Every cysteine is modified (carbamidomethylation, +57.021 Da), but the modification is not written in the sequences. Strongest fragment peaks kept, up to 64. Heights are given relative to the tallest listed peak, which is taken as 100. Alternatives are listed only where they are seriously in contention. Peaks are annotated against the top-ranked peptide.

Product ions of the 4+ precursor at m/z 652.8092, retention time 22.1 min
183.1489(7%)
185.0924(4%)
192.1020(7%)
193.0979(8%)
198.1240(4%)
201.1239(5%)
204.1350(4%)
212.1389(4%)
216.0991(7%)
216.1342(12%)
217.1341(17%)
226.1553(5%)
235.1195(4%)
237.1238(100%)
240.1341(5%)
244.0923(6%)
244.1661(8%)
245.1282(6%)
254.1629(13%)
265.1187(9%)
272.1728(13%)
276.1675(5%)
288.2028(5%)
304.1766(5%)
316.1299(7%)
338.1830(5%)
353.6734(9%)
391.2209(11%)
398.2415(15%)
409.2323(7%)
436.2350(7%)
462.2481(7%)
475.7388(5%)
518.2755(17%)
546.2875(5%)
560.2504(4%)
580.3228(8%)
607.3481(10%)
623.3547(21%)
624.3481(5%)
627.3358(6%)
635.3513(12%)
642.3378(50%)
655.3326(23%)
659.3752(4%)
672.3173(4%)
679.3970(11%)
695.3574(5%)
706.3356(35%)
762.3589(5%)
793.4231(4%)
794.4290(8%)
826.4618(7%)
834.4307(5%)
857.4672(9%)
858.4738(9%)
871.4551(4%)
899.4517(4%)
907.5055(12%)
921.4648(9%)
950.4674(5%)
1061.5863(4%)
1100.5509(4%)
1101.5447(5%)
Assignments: a2 237.1238, y5-CH4SO 642.3378, y5 706.3356, b5 655.3326, b4 518.2755, int PRH 391.2209, y7-CH4SO isotope 858.4738, y7-CH4SO 857.4672, y7 921.4648, y5++ 353.6734, b2 265.1187, y3 462.2481, a5 627.3358, y6 834.4307, y9-CH4SO isotope 1101.5447, y2 276.1675, b10++ 672.3173, int PFWE 560.2504, b7 899.4517, y9-CH4SO 1100.5509, a7 871.4551
Shortlist:
1. TYPRHPFWEETNESKPM[+15.9949]WTR (confidence 99%)
Monoisotopic mass: 2607.1965 Da | Error: +4.3 ppm | Matched intensity: 50% | Bond coverage: 10 of 19 | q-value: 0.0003 | Residues the ladder does not order: T1-Y2, P3-R4, P6-F7, W8-E10, T11-E13, P16-M17, T19-R20

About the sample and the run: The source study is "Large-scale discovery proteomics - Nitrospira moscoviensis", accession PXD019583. Source species: Nitrospira moscoviensis. Sample details: strain: M-1; genome: NZ_CP011801.1; material: cells; medium: NOB mineral salts medium with nitrite; setting: membrane bioreactor, steady state; extract: membrane protein fraction (DDM solubilised). Digestion protease: trypsin. Spectra from Q Exactive.